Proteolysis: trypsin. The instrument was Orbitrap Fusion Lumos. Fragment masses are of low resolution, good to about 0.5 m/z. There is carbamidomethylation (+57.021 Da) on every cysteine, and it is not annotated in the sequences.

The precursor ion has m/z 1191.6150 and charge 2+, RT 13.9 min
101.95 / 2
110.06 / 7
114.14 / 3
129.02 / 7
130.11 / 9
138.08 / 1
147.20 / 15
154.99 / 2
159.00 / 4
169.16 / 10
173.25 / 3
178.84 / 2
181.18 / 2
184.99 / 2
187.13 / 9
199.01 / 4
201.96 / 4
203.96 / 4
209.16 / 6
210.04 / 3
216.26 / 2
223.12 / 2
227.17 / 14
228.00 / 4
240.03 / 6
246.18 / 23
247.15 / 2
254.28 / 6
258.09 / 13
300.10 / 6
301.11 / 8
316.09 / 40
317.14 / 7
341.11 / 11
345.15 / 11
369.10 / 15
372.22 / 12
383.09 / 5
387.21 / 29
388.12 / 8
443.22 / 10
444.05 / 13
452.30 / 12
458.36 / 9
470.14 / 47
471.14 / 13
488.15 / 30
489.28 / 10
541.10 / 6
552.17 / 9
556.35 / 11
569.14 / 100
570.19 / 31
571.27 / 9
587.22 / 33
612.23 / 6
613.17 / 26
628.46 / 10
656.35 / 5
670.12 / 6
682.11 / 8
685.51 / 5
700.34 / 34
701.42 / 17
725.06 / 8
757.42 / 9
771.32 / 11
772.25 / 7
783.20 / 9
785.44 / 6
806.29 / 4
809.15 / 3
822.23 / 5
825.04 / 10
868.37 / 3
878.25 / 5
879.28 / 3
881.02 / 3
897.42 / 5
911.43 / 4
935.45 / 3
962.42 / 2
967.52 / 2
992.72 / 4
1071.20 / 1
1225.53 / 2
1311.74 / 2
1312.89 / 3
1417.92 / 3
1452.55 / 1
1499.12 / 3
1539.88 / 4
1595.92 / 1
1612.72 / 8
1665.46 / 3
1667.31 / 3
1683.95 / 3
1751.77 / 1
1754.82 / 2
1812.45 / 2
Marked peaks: 147.20 [y1], 246.18 [y2], 345.15 [y3], 458.36 [y4], 628.46 [y6], 757.42 [y7], 656.35 [y12 2+], 725.06 [y13 2+], 187.13 [b2], 316.09 [b3], 387.21 [b4], 488.15 [b5], 587.22 [b6], 700.34 [b7], 771.32 [b8], 1754.82 [b16], 129.02 [y1-H2O], 169.16 [b2-H2O], 369.10 [b4-H2O], 470.14 [b5-H2O], 569.14 [b6-H2O], 101.95 [a1], 159.00 [a2], 130.11 [b1 or y1-NH3], 110.06 [imm(H)], 388.12 [b4 isotope], 471.14 [b5-H2O isotope], 489.28 [b5 isotope], 570.19 [b6-H2O isotope], 701.42 [b7 isotope], 772.25 [b8 isotope]
Possible identities:
1) [Acetyl]-SGEATVLAYHAPEEQEGLLVVK [firm]
PTMs: acetylation on the N-terminus
Formula: C106H168N26O36
Bonds covered: 15 of 21
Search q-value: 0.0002
Measured neutral mass: 2381.215 Da
Residues the ladder does not order: S1-G2, A11-Q15, G17-L18